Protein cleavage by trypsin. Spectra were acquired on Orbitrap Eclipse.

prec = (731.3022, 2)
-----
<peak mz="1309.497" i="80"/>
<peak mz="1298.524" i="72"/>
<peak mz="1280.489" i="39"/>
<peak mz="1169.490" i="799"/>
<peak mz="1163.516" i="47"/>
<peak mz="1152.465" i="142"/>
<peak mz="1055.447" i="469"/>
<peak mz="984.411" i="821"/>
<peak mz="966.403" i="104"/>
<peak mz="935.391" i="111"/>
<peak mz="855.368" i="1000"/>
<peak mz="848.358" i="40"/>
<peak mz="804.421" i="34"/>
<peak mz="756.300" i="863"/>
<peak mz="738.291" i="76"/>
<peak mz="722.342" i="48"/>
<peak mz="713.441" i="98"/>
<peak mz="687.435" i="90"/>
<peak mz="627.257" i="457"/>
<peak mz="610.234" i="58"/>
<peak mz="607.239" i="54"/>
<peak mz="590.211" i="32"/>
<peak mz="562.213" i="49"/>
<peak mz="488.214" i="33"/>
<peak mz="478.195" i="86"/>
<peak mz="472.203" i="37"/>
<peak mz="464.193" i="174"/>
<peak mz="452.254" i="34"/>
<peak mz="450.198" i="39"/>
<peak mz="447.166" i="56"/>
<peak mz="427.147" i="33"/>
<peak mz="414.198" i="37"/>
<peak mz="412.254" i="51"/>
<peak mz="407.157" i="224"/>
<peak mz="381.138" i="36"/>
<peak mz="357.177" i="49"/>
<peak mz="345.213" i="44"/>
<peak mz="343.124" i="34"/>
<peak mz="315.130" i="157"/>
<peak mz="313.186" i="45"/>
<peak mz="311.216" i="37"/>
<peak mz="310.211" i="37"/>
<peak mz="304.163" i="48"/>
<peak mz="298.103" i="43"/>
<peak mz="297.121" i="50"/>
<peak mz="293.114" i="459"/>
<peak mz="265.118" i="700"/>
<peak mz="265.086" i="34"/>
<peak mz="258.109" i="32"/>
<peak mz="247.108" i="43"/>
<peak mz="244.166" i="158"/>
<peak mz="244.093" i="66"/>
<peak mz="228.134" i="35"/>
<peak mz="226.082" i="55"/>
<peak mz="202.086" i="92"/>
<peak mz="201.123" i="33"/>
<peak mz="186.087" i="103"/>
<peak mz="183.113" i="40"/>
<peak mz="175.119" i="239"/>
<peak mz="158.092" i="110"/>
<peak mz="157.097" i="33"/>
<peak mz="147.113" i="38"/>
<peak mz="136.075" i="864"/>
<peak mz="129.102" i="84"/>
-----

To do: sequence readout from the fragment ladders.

Neutral mass 1460.590 Da (precursor m/z 731.3022, 2+).

y series | from C-terminus | start H2O + H+ (19.018):
y1 175.119: +156.101 = R
y2 304.163: +129.044 = E
y3 464.193: +160.030 = C(+57.02)
y4 627.257: +163.064 = Y
y5 756.300: +129.043 = E
y6 855.368: +99.068 = V
y7 984.411: +129.043 = E
y8 1055.447: +71.036 = A
y9 1169.490: +114.043 = N
y10 1298.524: +129.034 = E
Delta mass, final y ion to intact peptide (MH+): 163.07 = Y

Reading from the N-terminal end, the b series starts at a proton (1.007):
b2 293.114: +292.107 = perhaps E + Y (order unknown)
b3 407.157: +114.043 = N
b4 478.195: +71.038 = A
b5 607.239: +129.044 = E

We match the spectrum to YENAEVEYC(+57.02)ER, calculated mass 1460.588 Da.

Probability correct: 0.99
Fragment annotation: y1 175.119, y2 304.163, y3 464.193, y4 627.257, y5 756.300, y6 855.368, y7 984.411, y8 1055.447, y9 1169.490, y10 1298.524, b2 293.114, b3 407.157, b4 478.195, b5 607.239, y1-17 158.092, y3-17 447.166, y4-17 610.234, y5-18 738.291, y7-18 966.403, y9-17 1152.465, b5-17 590.211, a2 265.118, a4 450.198, internal NA 186.087, internal EN-18 226.082, internal EN 244.093, internal ENA-18 297.121, internal ENA 315.130, internal NAEV 414.198, imm. Y 136.075